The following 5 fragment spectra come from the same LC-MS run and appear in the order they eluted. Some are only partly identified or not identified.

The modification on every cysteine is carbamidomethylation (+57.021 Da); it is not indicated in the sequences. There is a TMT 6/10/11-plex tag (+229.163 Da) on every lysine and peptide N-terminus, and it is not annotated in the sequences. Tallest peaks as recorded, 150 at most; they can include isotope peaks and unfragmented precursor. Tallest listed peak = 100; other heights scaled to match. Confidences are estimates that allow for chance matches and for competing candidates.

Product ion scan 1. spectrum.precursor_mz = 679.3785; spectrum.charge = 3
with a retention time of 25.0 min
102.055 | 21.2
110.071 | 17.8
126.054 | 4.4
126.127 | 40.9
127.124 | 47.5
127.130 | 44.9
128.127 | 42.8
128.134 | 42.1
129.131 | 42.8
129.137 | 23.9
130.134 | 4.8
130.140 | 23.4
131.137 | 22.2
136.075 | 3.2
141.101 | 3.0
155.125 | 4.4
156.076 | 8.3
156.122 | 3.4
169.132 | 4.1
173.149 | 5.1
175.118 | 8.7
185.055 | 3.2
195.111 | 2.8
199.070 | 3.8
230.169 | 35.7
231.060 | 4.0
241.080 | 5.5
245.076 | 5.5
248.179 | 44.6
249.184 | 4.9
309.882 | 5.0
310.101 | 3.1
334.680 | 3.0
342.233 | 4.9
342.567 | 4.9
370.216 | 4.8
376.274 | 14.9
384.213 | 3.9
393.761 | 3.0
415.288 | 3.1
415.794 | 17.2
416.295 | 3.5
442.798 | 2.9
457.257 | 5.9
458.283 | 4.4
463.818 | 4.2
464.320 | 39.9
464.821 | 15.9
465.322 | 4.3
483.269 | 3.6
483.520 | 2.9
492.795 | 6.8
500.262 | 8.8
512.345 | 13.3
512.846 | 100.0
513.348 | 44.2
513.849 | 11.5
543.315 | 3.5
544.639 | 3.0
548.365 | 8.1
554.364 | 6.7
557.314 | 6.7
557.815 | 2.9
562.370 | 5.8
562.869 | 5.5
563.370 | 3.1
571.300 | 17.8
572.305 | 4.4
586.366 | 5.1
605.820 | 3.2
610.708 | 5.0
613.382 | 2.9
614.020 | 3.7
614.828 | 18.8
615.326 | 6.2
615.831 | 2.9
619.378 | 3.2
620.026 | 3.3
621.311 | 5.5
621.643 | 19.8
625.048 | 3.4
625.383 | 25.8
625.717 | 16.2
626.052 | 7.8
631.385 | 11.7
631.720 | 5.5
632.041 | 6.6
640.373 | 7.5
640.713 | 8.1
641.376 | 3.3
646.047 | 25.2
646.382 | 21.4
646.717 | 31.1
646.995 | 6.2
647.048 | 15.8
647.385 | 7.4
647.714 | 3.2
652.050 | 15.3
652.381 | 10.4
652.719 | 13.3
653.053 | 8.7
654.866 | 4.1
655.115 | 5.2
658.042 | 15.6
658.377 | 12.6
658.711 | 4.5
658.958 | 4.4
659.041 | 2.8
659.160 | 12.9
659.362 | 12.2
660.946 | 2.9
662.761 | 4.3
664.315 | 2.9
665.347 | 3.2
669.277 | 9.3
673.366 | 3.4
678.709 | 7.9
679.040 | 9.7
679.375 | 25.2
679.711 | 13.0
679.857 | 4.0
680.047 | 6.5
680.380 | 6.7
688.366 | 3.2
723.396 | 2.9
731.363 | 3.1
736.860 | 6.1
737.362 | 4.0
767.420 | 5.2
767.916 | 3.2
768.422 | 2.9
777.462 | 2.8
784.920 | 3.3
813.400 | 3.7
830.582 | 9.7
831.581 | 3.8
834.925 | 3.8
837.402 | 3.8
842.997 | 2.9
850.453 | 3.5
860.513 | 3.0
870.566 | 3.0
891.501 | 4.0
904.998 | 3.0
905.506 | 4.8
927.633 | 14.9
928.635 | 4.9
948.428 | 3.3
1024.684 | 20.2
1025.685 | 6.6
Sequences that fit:
* GTS(ph)NPVM(ox)PPPKK (confidence 75%)
* GT(ph)SNPVM(ox)PPPKK (confidence 20%)
The peaks do not settle the modification site.
From protein: Ras and Rab interactor 1 (rin1a, A0A8N7TEJ2); Position in protein: 396-407; Measured neutral mass: 2035.114 Da
Peak annotations, taking the likeliest candidate: 126.127 = tag reporter; 127.124 = tag reporter; 127.130 = tag reporter; 128.127 = tag reporter; 128.134 = tag reporter; 129.131 = tag reporter; 129.137 = tag reporter; 130.134 = tag reporter; 130.140 = tag reporter; 131.137 = tag reporter; 230.169 = whole tag; 376.274 = y(1); 415.794 = y(3) 2+; 416.295 = y(3) 2+ isotope; 457.257 = b(3)-H3PO4; 464.320 = y(4) 2+; 464.821 = y(4) 2+ isotope; 465.322 = y(4) 2+ 2nd isotope; 512.846 = y(5) 2+; 513.348 = y(5) 2+ isotope; 513.849 = y(5) 2+ 2nd isotope; 554.364 = y(6)-CH4SO 2+; 571.300 = b(4)-H3PO4; 572.305 = b(4)-H3PO4 isotope; 586.366 = y(6) 2+; 646.717 = prec-H3PO4 3+; 647.048 = prec-H3PO4 3+ isotope; 647.385 = prec-H3PO4 3+ 2nd isotope; 647.714 = prec-H3PO4 3+ 3rd isotope; 658.042 = prec-CH4SO 3+; 658.377 = prec-CH4SO 3+ isotope; 658.711 = prec-CH4SO 3+ 2nd isotope; 659.041 = prec-CH4SO 3+ 3rd isotope; 669.277 = b(4); 673.366 = prec-H2O 3+; 679.375 = prec 3+; 679.711 = prec 3+ isotope; 680.047 = prec 3+ 2nd isotope; 680.380 = prec 3+ 3rd isotope; 767.420 = b(6)-H3PO4; 768.422 = b(6)-H3PO4 isotope; 830.582 = y(3); 831.581 = y(3) isotope; 927.633 = y(4); 928.635 = y(4) isotope; 948.428 = b(7)-CH4SO; 1024.684 = y(5); 1025.685 = y(5) isotope

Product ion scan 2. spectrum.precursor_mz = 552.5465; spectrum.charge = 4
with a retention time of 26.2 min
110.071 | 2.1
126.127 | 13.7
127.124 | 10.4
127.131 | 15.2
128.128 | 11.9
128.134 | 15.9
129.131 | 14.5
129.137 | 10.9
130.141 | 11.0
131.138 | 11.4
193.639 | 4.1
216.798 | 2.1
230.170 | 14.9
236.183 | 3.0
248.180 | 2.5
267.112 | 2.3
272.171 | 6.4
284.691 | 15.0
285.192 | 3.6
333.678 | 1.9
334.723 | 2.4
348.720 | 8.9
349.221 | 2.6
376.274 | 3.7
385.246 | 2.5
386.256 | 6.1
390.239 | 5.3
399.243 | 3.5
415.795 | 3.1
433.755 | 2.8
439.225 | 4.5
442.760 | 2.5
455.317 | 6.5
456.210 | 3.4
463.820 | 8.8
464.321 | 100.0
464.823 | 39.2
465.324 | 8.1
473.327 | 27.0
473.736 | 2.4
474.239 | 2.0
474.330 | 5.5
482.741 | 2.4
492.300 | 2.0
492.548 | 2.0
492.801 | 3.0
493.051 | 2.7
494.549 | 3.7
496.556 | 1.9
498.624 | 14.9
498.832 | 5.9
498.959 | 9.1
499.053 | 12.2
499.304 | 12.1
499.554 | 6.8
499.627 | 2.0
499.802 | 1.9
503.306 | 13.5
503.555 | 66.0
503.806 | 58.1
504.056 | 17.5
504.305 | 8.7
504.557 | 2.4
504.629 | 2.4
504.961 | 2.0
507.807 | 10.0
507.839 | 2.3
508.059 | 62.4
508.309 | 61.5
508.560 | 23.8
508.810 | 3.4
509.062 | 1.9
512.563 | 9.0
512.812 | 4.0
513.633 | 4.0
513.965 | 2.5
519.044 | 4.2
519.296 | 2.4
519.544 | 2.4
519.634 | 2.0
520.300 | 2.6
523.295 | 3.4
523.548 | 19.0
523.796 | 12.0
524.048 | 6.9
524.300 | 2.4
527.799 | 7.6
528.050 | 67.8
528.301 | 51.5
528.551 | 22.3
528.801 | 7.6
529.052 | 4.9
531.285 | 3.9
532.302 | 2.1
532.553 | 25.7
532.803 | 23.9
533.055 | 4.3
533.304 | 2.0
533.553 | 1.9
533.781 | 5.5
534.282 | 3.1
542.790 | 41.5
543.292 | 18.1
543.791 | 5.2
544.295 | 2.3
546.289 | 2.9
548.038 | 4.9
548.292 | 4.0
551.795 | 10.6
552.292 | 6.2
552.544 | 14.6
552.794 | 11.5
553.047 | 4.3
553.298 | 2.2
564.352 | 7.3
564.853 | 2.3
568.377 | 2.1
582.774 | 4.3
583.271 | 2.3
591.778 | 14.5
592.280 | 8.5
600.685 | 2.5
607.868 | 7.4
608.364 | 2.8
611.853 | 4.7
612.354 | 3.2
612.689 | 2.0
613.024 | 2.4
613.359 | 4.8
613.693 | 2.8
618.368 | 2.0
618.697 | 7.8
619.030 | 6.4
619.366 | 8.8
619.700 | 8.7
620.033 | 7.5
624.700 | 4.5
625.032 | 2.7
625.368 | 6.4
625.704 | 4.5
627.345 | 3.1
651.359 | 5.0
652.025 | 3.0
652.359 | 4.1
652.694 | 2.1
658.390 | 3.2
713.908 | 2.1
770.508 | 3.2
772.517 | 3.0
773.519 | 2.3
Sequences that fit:
* RIS(ph)QTSMS(ph)PKPK (confidence 90%)
* RIS(ph)QTS(ph)MSPKPK (confidence 5%)
The peaks do not settle the modification site.
Error: +0.6 ppm; From protein: Epidermal growth factor receptor substrate 15-like 1 isoform X1 (eps15l1b, A0AC58I0W2); Position in protein: 718-729; Measured neutral mass: 2206.157 Da; Order not shown by the fragments: I2-S3, Q4-S8
Peak annotations, taking the likeliest candidate: 126.127 = tag reporter; 127.124 = tag reporter; 127.131 = tag reporter; 128.128 = tag reporter; 128.134 = tag reporter; 129.131 = tag reporter; 129.137 = tag reporter; 130.141 = tag reporter; 131.138 = tag reporter; 193.639 = b(1) 2+; 230.170 = whole tag; 284.691 = b(3)-H3PO4 2+; 285.192 = b(3)-H3PO4 2+ isotope; 333.678 = b(3) 2+; 348.720 = b(4)-H3PO4 2+; 349.221 = b(4)-H3PO4 2+ isotope; 376.274 = y(1); 399.243 = b(5)-H3PO4 2+; 415.795 = y(3) 2+; 439.225 = b(5)-H2O 2+; 442.760 = b(6)-H3PO4 2+; 455.317 = y(2)-H2O; 464.321 = y(4) 2+; 464.823 = y(4) 2+ isotope; 465.324 = y(4) 2+ 2nd isotope; 473.327 = y(2); 474.330 = y(2) isotope; 482.741 = b(6)-H2O 2+; 498.832 = y(5)-H3PO4 2+; 528.050 = prec-H3PO4 4+; 528.301 = prec-H3PO4 4+ isotope; 528.551 = prec-H3PO4 4+ 2nd isotope; 528.801 = prec-H3PO4 4+ 3rd isotope; 548.038 = prec-H2O 4+; 548.292 = prec-NH3 4+; 552.544 = prec 4+; 552.794 = prec 4+ isotope; 553.047 = prec 4+ 2nd isotope; 553.298 = prec 4+ 3rd isotope; 564.352 = y(6)-H3PO4 2+; 564.853 = y(6)-H3PO4 2+ isotope; 568.377 = b(3)-H3PO4; 591.778 = b(8)-H3PO4 2+; 592.280 = b(8)-H3PO4 2+ isotope; 607.868 = y(7)-H3PO4 2+; 608.364 = y(7)-H3PO4 2+ isotope; 658.390 = y(8)-H3PO4 2+

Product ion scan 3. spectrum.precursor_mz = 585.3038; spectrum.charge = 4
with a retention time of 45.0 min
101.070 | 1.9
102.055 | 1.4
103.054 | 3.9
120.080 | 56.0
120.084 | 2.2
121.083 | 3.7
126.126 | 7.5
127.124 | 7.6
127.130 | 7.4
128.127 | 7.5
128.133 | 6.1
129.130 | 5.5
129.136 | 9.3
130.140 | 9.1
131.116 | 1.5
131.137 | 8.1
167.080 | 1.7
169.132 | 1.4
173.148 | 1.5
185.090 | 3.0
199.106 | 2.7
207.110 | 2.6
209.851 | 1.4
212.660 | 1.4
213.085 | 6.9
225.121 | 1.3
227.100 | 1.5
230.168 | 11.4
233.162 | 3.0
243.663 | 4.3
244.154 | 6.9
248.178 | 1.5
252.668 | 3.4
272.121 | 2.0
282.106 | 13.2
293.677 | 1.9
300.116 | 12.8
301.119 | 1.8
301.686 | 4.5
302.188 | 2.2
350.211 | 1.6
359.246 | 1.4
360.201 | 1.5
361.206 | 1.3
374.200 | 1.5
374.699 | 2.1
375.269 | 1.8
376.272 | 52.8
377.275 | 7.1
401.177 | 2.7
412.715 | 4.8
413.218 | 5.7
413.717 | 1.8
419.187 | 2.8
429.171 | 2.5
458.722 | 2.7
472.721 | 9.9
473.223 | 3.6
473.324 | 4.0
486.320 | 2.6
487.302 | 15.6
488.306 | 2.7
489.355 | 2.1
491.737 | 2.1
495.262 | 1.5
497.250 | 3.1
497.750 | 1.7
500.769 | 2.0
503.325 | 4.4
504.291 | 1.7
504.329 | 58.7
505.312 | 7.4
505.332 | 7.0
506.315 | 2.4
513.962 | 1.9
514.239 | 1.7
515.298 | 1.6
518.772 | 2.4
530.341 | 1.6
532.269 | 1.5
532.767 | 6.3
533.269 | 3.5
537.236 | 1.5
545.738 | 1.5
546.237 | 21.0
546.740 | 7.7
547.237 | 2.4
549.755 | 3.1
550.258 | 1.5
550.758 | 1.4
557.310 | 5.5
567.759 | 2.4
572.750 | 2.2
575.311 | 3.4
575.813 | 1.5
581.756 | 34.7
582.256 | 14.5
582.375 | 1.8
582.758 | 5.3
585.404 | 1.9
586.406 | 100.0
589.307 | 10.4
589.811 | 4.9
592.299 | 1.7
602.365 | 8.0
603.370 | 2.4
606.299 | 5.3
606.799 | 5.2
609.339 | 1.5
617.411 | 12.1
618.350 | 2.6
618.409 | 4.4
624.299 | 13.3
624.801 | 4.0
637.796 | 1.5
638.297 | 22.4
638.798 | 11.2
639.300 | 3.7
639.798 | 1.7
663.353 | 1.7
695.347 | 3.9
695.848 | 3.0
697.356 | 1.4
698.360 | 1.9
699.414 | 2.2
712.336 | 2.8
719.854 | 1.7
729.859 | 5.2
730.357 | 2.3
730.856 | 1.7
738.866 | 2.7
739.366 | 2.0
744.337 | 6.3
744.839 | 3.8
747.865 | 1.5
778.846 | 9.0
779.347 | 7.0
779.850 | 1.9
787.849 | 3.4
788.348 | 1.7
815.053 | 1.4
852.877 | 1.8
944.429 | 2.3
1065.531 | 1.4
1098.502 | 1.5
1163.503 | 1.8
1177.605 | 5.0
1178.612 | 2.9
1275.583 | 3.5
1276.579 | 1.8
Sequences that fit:
* RYS(ph)EVM(ox)ALPDSFIQK (confidence 99%)
Error: +0.7 ppm; From protein: Pyruvate kinase (pklr, Q7SXK3); Position in protein: 7-21; Measured neutral mass: 2337.186 Da; Order not shown by the fragments: R1-V5, P9-D10
Peak annotations: 101.070 = immonium Q; 102.055 = immonium E; 120.080 = immonium F; 121.083 = immonium F isotope; 126.126 = tag reporter; 127.124 = tag reporter; 127.130 = tag reporter; 128.127 = tag reporter; 128.133 = tag reporter; 129.130 = tag reporter; 129.136 = tag reporter; 130.140 = tag reporter; 131.137 = tag reporter; 185.090 = int PD-CO; 213.085 = int PD; 230.168 = whole tag; 244.154 = y(2)-NH3 2+; 252.668 = y(2) 2+; 282.106 = int PDS-H2O; 300.116 = int PDS; 301.119 = int PDS isotope; 359.246 = y(1)-NH3; 374.200 = b(4)-H3PO4 2+; 376.272 = y(1); 377.275 = y(1) isotope; 472.721 = b(5) 2+; 473.223 = b(5) 2+ isotope; 486.320 = y(2)-H2O; 487.302 = y(2)-NH3; 488.306 = y(2)-NH3 isotope; 497.250 = b(6)-H3PO4 2+; 497.750 = b(6)-H3PO4 2+ isotope; 504.329 = y(2); 505.332 = y(2) isotope; 532.767 = b(7)-H3PO4 2+; 533.269 = b(7)-H3PO4 2+ isotope; 537.236 = b(6)-H2O 2+; 546.237 = b(6) 2+; 546.740 = b(6) 2+ isotope; 547.237 = b(6) 2+ 2nd isotope; 572.750 = b(7)-H2O 2+; 581.756 = b(7) 2+; 582.256 = b(7) 2+ isotope; 582.758 = b(7) 2+ 2nd isotope; 589.307 = b(8)-H3PO4 2+; 589.811 = b(8)-H3PO4 2+ isotope; 617.411 = y(3); 618.350 = b(3)-H3PO4; 618.409 = y(3) isotope; 638.297 = b(8) 2+; 638.798 = b(8) 2+ isotope; 639.300 = b(8) 2+ 2nd isotope; 639.798 = b(8) 2+ 3rd isotope; 695.347 = b(10)-H3PO4 2+; 695.848 = b(10)-H3PO4 2+ isotope; 738.866 = b(11)-H3PO4 2+; 739.366 = b(11)-H3PO4 2+ isotope; 744.337 = b(10) 2+; 744.839 = b(10) 2+ isotope; 778.846 = b(11)-H2O 2+; 779.347 = b(11)-H2O 2+ isotope; 779.850 = b(11)-H2O 2+ 2nd isotope; 787.849 = b(11) 2+; 788.348 = b(11) 2+ isotope; 852.877 = b(12)-NH3 2+; 944.429 = b(5); 1098.502 = b(7)-CH4SO; 1177.605 = b(8)-H3PO4; 1178.612 = b(8)-H3PO4 isotope; 1275.583 = b(8); 1276.579 = b(8) isotope

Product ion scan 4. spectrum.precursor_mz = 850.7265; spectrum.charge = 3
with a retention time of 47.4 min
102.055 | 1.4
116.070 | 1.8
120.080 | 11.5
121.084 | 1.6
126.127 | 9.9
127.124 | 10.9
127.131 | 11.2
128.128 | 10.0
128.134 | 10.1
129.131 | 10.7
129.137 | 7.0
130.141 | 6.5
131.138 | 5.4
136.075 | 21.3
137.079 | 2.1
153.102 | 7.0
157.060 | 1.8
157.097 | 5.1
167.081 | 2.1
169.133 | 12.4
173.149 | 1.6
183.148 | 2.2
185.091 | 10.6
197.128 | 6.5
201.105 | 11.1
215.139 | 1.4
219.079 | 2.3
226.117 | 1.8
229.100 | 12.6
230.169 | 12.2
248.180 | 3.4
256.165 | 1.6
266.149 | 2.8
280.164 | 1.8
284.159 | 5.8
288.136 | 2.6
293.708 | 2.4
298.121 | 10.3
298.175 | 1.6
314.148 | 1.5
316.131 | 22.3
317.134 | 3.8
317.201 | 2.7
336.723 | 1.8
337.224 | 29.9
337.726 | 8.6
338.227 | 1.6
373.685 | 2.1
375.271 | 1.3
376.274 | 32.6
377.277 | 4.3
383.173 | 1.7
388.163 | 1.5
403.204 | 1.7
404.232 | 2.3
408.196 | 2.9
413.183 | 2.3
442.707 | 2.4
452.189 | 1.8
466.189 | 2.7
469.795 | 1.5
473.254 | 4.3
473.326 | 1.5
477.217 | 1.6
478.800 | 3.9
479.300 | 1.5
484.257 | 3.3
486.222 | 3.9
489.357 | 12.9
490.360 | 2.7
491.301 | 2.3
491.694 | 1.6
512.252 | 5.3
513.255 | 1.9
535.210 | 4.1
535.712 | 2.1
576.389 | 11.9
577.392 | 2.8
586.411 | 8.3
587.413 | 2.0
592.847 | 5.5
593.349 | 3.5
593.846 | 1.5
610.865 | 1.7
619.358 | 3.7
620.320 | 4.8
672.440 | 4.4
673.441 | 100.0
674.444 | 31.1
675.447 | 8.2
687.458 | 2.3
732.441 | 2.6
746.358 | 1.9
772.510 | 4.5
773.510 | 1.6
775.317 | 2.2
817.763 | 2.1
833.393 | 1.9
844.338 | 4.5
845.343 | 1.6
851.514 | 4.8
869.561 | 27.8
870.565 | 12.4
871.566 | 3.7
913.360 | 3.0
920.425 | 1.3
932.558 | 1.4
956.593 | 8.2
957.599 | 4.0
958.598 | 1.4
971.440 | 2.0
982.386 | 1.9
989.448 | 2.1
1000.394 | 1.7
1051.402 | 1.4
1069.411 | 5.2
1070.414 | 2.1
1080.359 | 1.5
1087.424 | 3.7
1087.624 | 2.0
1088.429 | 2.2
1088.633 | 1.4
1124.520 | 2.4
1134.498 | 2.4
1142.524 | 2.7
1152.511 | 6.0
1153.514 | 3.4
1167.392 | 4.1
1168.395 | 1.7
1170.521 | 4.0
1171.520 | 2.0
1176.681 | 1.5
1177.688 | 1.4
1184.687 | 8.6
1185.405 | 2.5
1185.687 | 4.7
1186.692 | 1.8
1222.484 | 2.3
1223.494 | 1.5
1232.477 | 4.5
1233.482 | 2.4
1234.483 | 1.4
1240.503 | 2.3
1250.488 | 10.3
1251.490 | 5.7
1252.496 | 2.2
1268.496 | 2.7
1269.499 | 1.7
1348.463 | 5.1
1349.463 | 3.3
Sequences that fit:
* SSS(ph)FGS(ph)SSSYPMSPVPSIK (confidence 80%)
* SSS(ph)FGSS(ph)SSYPMSPVPSIK (confidence 10%)
The peaks do not settle the modification site.
From protein: Plectin (pleca, A0A8M9P1W1); Position in protein: 4449-4467; Measured neutral mass: 2549.158 Da
Peak annotations, taking the likeliest candidate: 120.080 = immonium F; 121.084 = immonium F isotope; 126.127 = tag reporter; 127.124 = tag reporter; 127.131 = tag reporter; 128.128 = tag reporter; 128.134 = tag reporter; 129.131 = tag reporter; 129.137 = tag reporter; 130.141 = tag reporter; 131.138 = tag reporter; 136.075 = immonium Y; 137.079 = immonium Y isotope; 157.097 = int SP-CO; 167.081 = int SP-H2O; 169.133 = int PV-CO; 185.091 = int SP; 197.128 = int PV; 201.105 = int PM-CO; 219.079 = int MS; 229.100 = int PM; 230.169 = whole tag; 266.149 = int SPV-H2O; 280.164 = int PSI-H2O; 284.159 = int SPV; 298.121 = int PMS-H2O; 298.175 = int PSI; 316.131 = int PMS; 317.134 = int PMS isotope; 317.201 = b(1); 337.224 = y(4) 2+; 337.726 = y(4) 2+ isotope; 338.227 = y(4) 2+ 2nd isotope; 376.274 = y(1); 377.277 = y(1) isotope; 404.232 = b(2); 413.183 = int PMSP; 469.795 = y(7)-H2O 2+; 473.254 = b(3)-H3PO4; 478.800 = y(7) 2+; 479.300 = y(7) 2+ isotope; 489.357 = y(2); 490.360 = y(2) isotope; 512.252 = int PMSPV; 513.255 = int PMSPV isotope; 576.389 = y(3); 577.392 = y(3) isotope; 592.847 = y(9) 2+; 593.349 = y(9) 2+ isotope; 593.846 = y(9) 2+ 2nd isotope; 620.320 = b(4)-H3PO4; 673.441 = y(4); 674.444 = y(4) isotope; 675.447 = y(4) 2nd isotope; 772.510 = y(5); 773.510 = y(5) isotope; 775.317 = b(5); 844.338 = b(6)-H3PO4; 845.343 = b(6)-H3PO4 isotope; 869.561 = y(6); 870.565 = y(6) isotope; 871.566 = y(6) 2nd isotope; 956.593 = y(7); 957.599 = y(7) isotope; 958.598 = y(7) 2nd isotope; 1087.624 = y(8); 1088.633 = y(8) isotope; 1184.687 = y(9); 1185.405 = b(9)-H2O; 1185.687 = y(9) isotope; 1186.692 = y(9) 2nd isotope; 1268.496 = b(10)-H3PO4; 1269.499 = b(10)-H3PO4 isotope; 1348.463 = b(10)-H2O; 1349.463 = b(10)-H2O isotope

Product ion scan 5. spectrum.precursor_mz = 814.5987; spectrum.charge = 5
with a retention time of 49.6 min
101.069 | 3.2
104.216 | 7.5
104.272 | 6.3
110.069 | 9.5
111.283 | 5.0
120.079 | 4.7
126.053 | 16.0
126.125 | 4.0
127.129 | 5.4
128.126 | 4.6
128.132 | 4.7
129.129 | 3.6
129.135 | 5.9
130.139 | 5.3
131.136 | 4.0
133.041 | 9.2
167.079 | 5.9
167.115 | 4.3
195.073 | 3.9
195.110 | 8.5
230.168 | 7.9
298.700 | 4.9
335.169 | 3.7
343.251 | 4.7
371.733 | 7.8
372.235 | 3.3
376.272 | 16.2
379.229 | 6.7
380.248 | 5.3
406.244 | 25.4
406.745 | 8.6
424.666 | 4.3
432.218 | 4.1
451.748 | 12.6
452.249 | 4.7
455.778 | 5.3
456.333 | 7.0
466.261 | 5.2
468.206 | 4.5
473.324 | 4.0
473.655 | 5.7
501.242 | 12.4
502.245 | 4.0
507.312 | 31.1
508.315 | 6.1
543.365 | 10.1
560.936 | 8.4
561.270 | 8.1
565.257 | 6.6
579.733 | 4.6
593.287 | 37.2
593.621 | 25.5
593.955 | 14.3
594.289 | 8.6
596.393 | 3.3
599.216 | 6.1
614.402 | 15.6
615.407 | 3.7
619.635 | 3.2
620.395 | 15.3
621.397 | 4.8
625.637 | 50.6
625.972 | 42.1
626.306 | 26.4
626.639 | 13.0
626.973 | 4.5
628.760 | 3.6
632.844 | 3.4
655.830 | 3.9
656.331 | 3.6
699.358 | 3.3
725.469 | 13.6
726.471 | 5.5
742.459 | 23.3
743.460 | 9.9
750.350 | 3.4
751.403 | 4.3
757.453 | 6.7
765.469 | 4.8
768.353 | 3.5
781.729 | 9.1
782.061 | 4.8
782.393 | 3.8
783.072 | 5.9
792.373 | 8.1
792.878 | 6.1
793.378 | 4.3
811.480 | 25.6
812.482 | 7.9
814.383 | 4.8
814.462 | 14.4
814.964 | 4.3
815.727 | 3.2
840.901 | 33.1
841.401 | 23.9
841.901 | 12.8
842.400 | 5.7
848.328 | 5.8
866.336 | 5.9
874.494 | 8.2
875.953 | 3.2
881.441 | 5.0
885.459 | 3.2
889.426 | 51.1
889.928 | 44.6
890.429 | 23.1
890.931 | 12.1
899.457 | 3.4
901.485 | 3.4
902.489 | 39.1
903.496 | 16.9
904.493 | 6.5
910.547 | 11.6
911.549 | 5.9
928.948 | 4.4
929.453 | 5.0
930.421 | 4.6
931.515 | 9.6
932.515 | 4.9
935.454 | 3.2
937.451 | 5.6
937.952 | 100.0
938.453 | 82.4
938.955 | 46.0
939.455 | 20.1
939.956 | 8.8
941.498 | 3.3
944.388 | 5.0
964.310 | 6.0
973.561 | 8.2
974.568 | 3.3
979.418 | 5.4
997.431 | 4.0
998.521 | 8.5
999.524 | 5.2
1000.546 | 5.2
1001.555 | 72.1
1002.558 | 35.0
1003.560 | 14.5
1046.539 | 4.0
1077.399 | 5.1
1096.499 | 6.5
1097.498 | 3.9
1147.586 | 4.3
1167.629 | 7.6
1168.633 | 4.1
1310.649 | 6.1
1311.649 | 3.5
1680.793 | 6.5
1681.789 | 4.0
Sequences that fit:
* LLSAQCVPS(ph)PPAS(ph)PTSLVPPPSADYTDSSHIMK (confidence 75%)
* LLSAQCVPS(ph)PPASPTS(ph)LVPPPSADYTDSSHIMK (confidence 15%)
* LLSAQCVPS(ph)PPASPT(ph)SLVPPPSADYTDSSHIMK (confidence 5%)
The peaks do not settle the modification site.
From protein: Pleckstrin homology domain-containing family A member 6 isoform X1 (plekha6, A0AC58GSS8); Position in protein: 1144-1176; Measured neutral mass: 4067.957 Da
Peak annotations, taking the likeliest candidate: 101.069 = immonium Q; 110.069 = immonium H; 126.125 = tag reporter; 127.129 = tag reporter; 128.126 = tag reporter; 128.132 = tag reporter; 129.129 = tag reporter; 129.135 = tag reporter; 130.139 = tag reporter; 131.136 = tag reporter; 133.041 = immonium C(cam); 167.115 = int PP-CO; 195.110 = int PP; 230.168 = whole tag; 343.251 = b(1); 376.272 = y(1); 379.229 = y(4) 2+; 456.333 = b(2); 466.261 = y(6) 2+; 468.206 = int PPSAD; 507.312 = y(2); 508.315 = y(2) isotope; 543.365 = b(3); 560.936 = y(13) 3+; 561.270 = y(13) 3+ isotope; 565.257 = int PPPSAD; 593.287 = y(14) 3+; 593.621 = y(14) 3+ isotope; 593.955 = y(14) 3+ 2nd isotope; 594.289 = y(14) 3+ 3rd isotope; 596.393 = b(4)-H2O; 614.402 = b(4); 615.407 = b(4) isotope; 620.395 = y(3); 621.397 = y(3) isotope; 625.637 = y(15) 3+; 625.972 = y(15) 3+ isotope; 626.306 = y(15) 3+ 2nd isotope; 626.639 = y(15) 3+ 3rd isotope; 655.830 = y(9) 2+; 656.331 = y(9) 2+ isotope; 742.459 = b(5); 743.460 = b(5) isotope; 757.453 = y(4); 792.373 = y(12) 2+; 792.878 = y(12) 2+ isotope; 793.378 = y(12) 2+ 2nd isotope; 840.901 = y(13) 2+; 841.401 = y(13) 2+ isotope; 841.901 = y(13) 2+ 2nd isotope; 842.400 = y(13) 2+ 3rd isotope; 874.494 = a(6); 889.426 = y(14) 2+; 889.928 = y(14) 2+ isotope; 890.429 = y(14) 2+ 2nd isotope; 890.931 = y(14) 2+ 3rd isotope; 902.489 = b(6); 903.496 = b(6) isotope; 904.493 = b(6) 2nd isotope; 928.948 = y(15)-H2O 2+; 929.453 = y(15)-H2O 2+ isotope; 931.515 = y(6); 932.515 = y(6) isotope; 937.952 = y(15) 2+; 938.453 = y(15) 2+ isotope; 938.955 = y(15) 2+ 2nd isotope; 939.455 = y(15) 2+ 3rd isotope; 973.561 = a(7); 974.568 = a(7) isotope; 1001.555 = b(7); 1002.558 = b(7) isotope; 1003.560 = b(7) 2nd isotope; 1046.539 = y(7); 1147.586 = y(8); 1167.629 = b(9)-H3PO4; 1168.633 = b(9)-H3PO4 isotope; 1310.649 = y(9); 1311.649 = y(9) isotope; 1680.793 = y(13); 1681.789 = y(13) isotope

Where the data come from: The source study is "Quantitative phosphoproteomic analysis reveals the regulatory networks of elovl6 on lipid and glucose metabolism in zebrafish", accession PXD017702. Organism(s): Danio rerio. Recorded for this sample: material: liver; extract: IMAC phosphopeptide enrichment; tmt mix: wild type and elovl6 knockout livers. Digest: trypsin. Setup: Q Exactive Plus, HCD.